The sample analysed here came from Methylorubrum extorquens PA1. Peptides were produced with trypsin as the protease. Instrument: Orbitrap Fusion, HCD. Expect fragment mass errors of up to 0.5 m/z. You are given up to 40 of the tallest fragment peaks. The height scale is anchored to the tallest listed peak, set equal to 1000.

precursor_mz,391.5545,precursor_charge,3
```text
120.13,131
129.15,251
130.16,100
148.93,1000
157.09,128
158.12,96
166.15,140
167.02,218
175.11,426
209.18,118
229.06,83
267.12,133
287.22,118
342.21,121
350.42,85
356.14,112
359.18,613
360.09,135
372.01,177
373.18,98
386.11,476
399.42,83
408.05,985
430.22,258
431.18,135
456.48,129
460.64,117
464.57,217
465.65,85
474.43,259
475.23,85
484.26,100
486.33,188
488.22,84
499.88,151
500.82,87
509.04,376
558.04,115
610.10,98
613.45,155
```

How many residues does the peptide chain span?
10 residues.

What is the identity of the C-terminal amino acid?
That is arginine (R).

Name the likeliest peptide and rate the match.
RSDALRDIAR [firm, 99%]

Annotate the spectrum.
a(1) = 129.15 | y(1)-H2O = 157.09 | y(1) = 175.11 | y(3)-NH3 or b(3)-NH3 = 342.21 | b(6)++ = 350.42 | b(3) or y(3) = 359.18 | y(7)++ or b(7)++ = 408.05 | b(4) = 430.22 | b(9)++ or y(9)-H2O++ = 499.88 | y(9)++ = 509.04

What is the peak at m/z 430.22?
The peak at m/z 430.22 is the ion b(4), which here means the first 4 residues (RSDA), charge 1+.

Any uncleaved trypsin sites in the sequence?
Yes, 2: after R1 and R6.